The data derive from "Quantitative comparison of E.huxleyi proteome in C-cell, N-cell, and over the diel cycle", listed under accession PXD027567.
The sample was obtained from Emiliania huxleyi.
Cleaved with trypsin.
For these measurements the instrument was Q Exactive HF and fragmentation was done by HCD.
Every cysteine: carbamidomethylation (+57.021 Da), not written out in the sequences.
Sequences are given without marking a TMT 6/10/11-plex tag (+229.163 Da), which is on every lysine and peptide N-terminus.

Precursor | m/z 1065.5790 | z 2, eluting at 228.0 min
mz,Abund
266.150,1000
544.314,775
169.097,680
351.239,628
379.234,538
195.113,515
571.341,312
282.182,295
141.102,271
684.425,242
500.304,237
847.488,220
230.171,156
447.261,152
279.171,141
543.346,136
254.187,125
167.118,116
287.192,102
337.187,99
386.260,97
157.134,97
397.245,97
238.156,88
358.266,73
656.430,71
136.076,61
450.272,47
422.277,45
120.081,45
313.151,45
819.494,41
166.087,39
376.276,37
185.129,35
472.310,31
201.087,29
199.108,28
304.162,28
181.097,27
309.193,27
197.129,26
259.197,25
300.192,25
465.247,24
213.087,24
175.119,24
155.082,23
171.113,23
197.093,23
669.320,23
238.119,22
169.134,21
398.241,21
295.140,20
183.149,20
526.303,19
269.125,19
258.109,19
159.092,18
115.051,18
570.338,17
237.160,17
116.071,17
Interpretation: GVNALYPTGGLGGEAPPAIF
Confidence in the match: secure, 99%
Lower-ranked matches: none
Monoisotopic mass: 2129.1360 Da; Mass error: +3.5 ppm; Matched intensity: 60%; Bond coverage: 10 of 19; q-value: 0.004; Peptide ends: one end was not made by the enzyme
Fragment annotation: 266.150 -> internal APP; 544.314 -> y5; 379.234 -> internal PPAI; 571.341 -> b4; 282.182 -> internal PAI; 684.425 -> b5; 500.304 -> b3; 847.488 -> b6; 230.171 -> tag ion; 447.261 -> y4; 279.171 -> y2; 543.346 -> a4; 287.192 -> b1; 337.187 -> internal APPA; 386.260 -> b2; 358.266 -> a2; 656.430 -> a5; 136.076 -> Y immonium; 120.081 -> F immonium; 313.151 -> internal PTGG; 819.494 -> a6; 166.087 -> y1; 472.310 -> a3; 259.197 -> a1; 398.241 -> internal VNAL; 258.109 -> internal GEA